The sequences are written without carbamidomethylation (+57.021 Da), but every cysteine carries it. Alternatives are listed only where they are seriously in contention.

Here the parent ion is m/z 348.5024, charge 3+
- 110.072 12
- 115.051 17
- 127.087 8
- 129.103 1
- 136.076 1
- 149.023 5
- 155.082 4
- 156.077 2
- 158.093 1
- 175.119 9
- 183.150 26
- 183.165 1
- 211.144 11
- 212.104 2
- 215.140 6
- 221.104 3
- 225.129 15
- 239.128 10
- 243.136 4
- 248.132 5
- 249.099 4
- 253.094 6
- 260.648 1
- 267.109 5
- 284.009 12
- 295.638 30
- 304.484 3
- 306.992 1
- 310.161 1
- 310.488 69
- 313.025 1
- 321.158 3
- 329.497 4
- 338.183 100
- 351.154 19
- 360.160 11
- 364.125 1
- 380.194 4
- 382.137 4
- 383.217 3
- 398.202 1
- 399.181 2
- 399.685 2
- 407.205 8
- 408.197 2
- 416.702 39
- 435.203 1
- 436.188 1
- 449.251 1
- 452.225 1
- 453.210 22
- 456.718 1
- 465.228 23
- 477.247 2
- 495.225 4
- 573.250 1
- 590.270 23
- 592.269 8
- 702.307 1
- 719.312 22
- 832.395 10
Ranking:
  GGPLEHN(deam)YR 0.99
Chemical formula: C45H66N14O15 | Error: +2.1 ppm | Share of listed intensity explained: 84% | Backbone bonds with an ion: 8 of 8 | Measured neutral mass: 1042.485 Da
Ion assignments:
* 110.072 = imm(H)
* 115.051 = b2
* 127.087 = int GP-CO
* 136.076 = imm(Y)
* 155.082 = int GP
* 158.093 = y1-NH3
* 175.119 = y1
* 183.150 = int PL-CO
* 211.144 = int PL
* 212.104 = b3
* 215.140 = int LE-CO
* 243.136 = int LE
* 249.099 = int EH-H2O
* 253.094 = int HN(deam)
* 267.109 = int EH
* 295.638 = y4^2
* 310.488 = y7^3
* 321.158 = y2-NH3
* 329.497 = y8^3
* 338.183 = y2
* 351.154 = y5-H2O^2
* 360.160 = y5^2
* 364.125 = int EHN(deam)-H2O
* 380.194 = int LEH
* 382.137 = int EHN(deam)
* 416.702 = y6^2
* 436.188 = y3-NH3
* 453.210 = y3
* 456.718 = y7-NH3^2
* 465.228 = y7^2
* 477.247 = int PLEH
* 590.270 = y4
* 719.312 = y5
* 832.395 = y6

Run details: This one is from Homo sapiens. Proteins were proteolysed with trypsin. These are HCD spectra.